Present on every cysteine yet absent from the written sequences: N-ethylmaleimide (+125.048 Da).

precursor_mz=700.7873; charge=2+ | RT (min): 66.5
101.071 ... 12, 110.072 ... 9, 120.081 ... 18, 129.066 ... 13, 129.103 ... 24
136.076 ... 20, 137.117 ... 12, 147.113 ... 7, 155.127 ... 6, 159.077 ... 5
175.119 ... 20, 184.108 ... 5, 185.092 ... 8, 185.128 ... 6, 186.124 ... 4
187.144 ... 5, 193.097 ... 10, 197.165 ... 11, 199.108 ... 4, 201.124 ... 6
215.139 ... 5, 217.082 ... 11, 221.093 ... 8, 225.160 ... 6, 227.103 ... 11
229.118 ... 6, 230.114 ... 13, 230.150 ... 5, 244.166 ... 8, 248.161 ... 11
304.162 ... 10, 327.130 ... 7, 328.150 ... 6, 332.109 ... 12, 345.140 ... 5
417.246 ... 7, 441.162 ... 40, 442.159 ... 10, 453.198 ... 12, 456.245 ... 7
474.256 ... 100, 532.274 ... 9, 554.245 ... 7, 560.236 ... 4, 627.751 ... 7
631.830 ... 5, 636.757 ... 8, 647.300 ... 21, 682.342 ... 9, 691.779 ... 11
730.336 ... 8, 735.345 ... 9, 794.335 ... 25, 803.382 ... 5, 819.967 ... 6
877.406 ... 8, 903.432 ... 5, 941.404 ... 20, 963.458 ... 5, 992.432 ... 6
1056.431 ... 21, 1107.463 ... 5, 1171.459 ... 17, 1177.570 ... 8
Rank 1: GATDN[Deamidated]FM[Oxidation]DDIER
Estimated confidence: 0.99
Molecular formula: C56H85N15O25S; Precursor error: +2.8 ppm; Explained intensity: 40%; Source protein: T-complex protein 1 subunit theta (CCT8, Q7K3J0); Location: 379-390
Explained peaks:
mz,ion
794.335,y6
1056.431,y8
647.300,y5
175.119,y1
941.404,y7
120.081,imm. F
1171.459,y9
129.066,b2
230.114,b3
101.071,a2
332.109,int(TDN[Deamidated])
691.779,precursor-H2O(2+)
442.159,b5-H2O
304.162,y2
532.274,y4
636.757,y10(2+)
730.336,y6-CH4SO
877.406,y7-CH4SO
627.751,y10-H2O(2+)
417.246,y3
327.130,b4-H2O
992.432,y8-CH4SO
345.140,b4
1107.463,y9-CH4SO

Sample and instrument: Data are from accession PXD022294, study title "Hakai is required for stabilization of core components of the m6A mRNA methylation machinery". The origin of the sample is Drosophila melanogaster. The sample: strain: S2R+; material: cells; silac mix: Hakai knockdown (heavy) vs lacZ control knockdown (light), forward. Digestion protease: trypsin. Mass spectrometer Q Exactive Plus, fragmentation HCD.